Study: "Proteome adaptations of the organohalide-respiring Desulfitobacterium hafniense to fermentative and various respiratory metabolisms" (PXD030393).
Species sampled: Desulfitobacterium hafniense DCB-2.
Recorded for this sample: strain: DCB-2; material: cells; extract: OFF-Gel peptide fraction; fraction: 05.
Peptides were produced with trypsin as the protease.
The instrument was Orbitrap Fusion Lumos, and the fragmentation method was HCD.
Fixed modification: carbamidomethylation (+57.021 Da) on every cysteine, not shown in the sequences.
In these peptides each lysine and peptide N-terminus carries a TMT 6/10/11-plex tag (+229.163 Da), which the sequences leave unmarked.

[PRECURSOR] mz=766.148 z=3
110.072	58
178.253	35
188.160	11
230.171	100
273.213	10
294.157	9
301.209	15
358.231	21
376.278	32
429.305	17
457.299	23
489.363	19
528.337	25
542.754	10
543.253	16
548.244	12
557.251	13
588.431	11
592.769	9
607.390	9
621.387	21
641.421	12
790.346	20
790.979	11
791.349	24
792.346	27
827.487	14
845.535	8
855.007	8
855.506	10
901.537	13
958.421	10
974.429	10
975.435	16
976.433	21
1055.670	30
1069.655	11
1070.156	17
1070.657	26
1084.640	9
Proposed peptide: AGVALGEGKPLEQVLK (prob. 99%)
Modifications: only the fixed ones | Intensity explained: 50% | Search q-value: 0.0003 | Source protein: Glycerol-3-phosphate dehydrogenase [NAD(P)+] (gpsA, Q24VA4) | Position in protein: 256-271 | Protein's organism: Desulfitobacterium hafniense | Precursor neutral mass: 2295.422 Da | Residues whose order the peaks leave open: G6-E7, G8-K9, P10-L11
Annotation: 376.278 y1, 489.363 y2, 588.431 y3, 845.535 y5, 1055.670 y7, 301.209 b1, 358.231 b2, 457.299 b3, 528.337 b4, 641.421 b5, 827.487 b7, 621.387 b9^2, 790.979 b12^2, 855.007 b13^2, 273.213 a1, 429.305 a3, 230.171 whole tag, 855.506 b13^2+i